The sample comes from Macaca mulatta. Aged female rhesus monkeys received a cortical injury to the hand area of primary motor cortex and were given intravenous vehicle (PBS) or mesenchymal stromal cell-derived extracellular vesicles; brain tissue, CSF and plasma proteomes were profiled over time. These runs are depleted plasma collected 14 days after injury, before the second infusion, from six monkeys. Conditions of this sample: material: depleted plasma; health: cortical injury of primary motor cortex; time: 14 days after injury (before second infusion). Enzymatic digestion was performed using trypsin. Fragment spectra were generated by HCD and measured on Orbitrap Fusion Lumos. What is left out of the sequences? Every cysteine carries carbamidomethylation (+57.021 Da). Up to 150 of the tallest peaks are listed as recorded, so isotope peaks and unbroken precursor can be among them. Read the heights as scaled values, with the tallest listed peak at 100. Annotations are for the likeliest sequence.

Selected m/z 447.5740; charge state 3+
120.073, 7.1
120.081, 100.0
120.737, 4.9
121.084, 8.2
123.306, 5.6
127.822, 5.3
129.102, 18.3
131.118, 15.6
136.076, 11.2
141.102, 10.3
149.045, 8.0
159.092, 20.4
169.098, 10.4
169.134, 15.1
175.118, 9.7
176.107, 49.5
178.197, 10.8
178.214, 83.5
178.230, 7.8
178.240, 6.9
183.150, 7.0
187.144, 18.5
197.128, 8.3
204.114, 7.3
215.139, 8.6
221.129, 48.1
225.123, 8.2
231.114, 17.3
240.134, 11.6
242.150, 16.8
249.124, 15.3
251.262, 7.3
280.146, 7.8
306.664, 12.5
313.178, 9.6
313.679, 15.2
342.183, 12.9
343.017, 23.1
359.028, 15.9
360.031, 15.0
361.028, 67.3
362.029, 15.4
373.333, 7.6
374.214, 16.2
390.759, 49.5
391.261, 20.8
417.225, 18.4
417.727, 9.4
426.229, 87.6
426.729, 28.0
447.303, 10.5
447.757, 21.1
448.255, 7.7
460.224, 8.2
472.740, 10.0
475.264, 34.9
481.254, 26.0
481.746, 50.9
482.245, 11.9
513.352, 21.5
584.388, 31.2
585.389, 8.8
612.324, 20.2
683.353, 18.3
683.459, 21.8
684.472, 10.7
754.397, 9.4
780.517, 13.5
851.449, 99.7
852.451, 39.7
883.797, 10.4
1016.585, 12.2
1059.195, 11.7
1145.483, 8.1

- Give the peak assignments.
    120.081 Imm-F
  121.084 Imm-F iso1
  141.102 internal PA-CO
  169.098 internal PA
  175.118 y1
  187.144 internal TL-CO
  197.128 internal TL-H2O
  215.139 internal TL
  221.129 a2
  231.114 b2-H2O
  240.134 internal PAA
  242.150 internal LQ
  249.124 b2
  306.664 y6(2+)
  342.183 y7(2+)
  374.214 y4
  417.225 y9-H2O(2+)
  417.727 y9-H2O(2+) iso1
  426.229 y9(2+)
  426.729 y9(2+) iso1
  475.264 y5
  481.254 y10-H2O(2+)
  481.746 y10-NH3(2+)
  482.245 y10-NH3(2+) iso1
  612.324 y6
  683.353 y7
  754.397 y8
  851.449 y9
  852.451 y9 iso1

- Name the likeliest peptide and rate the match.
    FTLQPAAHTGAAR [0.99]